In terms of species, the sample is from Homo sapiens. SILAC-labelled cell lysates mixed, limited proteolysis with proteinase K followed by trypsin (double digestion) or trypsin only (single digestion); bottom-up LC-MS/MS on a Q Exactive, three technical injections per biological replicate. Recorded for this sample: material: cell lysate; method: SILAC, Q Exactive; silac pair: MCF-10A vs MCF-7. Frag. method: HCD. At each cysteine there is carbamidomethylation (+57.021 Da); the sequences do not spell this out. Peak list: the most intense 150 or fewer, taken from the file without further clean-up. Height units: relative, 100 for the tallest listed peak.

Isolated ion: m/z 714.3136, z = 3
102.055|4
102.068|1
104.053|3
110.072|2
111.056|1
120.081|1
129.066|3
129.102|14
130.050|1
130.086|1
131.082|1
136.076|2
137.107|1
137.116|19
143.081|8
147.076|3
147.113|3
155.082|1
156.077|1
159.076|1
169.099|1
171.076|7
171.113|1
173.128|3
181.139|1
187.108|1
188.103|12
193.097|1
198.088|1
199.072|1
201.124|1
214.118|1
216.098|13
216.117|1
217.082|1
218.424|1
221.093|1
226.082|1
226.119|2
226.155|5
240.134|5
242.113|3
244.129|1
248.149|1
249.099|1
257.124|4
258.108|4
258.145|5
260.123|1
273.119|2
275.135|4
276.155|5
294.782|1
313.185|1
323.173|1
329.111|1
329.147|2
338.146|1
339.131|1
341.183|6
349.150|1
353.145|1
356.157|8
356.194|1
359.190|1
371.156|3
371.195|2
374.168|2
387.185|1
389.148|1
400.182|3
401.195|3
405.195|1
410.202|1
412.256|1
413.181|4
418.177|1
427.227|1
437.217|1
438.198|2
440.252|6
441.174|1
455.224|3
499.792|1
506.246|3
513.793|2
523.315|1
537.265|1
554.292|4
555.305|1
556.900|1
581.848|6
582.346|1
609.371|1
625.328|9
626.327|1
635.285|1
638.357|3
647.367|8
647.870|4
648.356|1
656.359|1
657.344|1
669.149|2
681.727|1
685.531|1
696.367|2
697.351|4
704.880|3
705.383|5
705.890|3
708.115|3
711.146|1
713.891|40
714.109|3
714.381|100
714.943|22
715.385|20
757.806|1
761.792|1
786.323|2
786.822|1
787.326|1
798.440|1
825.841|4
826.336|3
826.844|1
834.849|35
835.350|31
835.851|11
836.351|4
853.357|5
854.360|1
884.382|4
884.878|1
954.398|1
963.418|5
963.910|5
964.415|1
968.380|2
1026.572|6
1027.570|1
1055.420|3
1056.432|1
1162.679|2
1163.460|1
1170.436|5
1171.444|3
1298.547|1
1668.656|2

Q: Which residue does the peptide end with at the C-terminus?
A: Lysine, symbol K.

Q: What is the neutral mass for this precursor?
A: With 1.00728 as the proton mass, (m/z − 1.00728) × 3 = 2139.919 Da.

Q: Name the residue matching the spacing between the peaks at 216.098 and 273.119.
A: The spacing comes out at 57.021. That corresponds to glycine (G), residue mass 57.021.

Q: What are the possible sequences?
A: NTGTVPGSEKDSDSMETEEK (prob. 99%)

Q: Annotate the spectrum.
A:
ion	m/z
imm(E)	102.055
imm(M)	104.053
y(1)-H2O	129.102
y(1)-NH3	130.086
y(1)	147.113
a(2)	188.103
b(2)-H2O	198.088
b(2)-NH3	199.072
b(2)	216.098
internal PGS	242.113
y(2)-H2O	258.145
internal TGT	260.123
b(3)	273.119
y(2)	276.155
internal VPGS	341.183
b(4)-H2O	356.157
internal TGTV	359.190
internal PGSE	371.156
b(4)	374.168
y(3)-H2O	387.185
y(3)	405.195
y(7)-H2O 2+	418.177
b(5)-H2O	455.224
y(4)	506.246
y(5)	635.285
y(13) 2+	757.806
y(14) 2+	786.323
y(14) 2+ iso1	786.822
y(14) 2+ iso2	787.326
y(15)-H2O 2+	825.841
y(15)-H2O 2+ iso1	826.336
y(15)-H2O 2+ iso2	826.844
y(15) 2+	834.849
y(15) 2+ iso1	835.350
y(15) 2+ iso2	835.851
y(15) 2+ iso3	836.351
y(7)	853.357
y(7) iso1	854.360
y(16) 2+	884.382
y(16) 2+ iso1	884.878
y(18) 2+	963.418
y(8)	968.380
y(9)	1055.420
y(9) iso1	1056.432
y(10)	1170.436
y(10) iso1	1171.444
y(11)	1298.547

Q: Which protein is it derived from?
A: 26S proteasome non-ATPase regulatory subunit 1 (PSMD1, Q99460), residues 283 to 302.

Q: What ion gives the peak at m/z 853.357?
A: The ion y(7) gives the peak at m/z 853.357; it corresponds to the last 7 residues (SMETEEK), charge 1+.